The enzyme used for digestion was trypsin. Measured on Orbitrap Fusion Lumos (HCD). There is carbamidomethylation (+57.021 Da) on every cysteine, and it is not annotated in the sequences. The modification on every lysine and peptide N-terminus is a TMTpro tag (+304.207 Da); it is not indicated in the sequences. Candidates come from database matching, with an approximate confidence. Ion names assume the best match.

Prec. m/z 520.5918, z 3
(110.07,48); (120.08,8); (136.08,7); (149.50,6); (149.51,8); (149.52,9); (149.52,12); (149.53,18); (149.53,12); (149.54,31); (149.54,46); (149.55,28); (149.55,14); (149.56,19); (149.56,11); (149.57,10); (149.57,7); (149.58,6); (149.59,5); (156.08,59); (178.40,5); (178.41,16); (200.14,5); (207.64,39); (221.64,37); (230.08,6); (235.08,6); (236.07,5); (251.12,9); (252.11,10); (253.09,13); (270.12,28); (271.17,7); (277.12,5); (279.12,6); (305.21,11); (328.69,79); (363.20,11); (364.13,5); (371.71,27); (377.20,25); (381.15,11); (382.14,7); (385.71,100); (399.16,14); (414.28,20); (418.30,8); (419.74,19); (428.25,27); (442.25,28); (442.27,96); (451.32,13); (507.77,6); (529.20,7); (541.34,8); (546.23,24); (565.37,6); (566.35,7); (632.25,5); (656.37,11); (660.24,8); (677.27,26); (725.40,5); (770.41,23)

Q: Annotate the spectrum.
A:
b4(2+): 385.71
b1: 442.27
b3(2+): 328.69
y1: 156.08
immonium H: 110.07
b1(2+): 221.64
b5(2+): 442.25
y2: 270.12
y5: 677.27
b4-NH3(2+): 377.20
y4: 546.23
b4: 770.41
a1: 414.28
y3: 399.16
y2-NH3: 253.09
b3: 656.37
whole tag: 305.21
y3-H2O: 381.15
y2-H2O: 252.11
int MF-CO: 251.12
y5-NH3: 660.24
b2: 541.34
immonium F: 120.08
b2(2+): 271.17
y4-NH3: 529.20
y3-NH3: 382.14
int DN: 230.08
int MF: 279.12
b6(2+): 507.77
int FE: 277.12

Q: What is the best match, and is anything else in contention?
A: HVDNIMFENH (prob. 99%)

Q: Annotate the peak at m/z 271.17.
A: m/z 271.17 is due to b2(2+), that is, the first 2 residues (HV), charge 2+.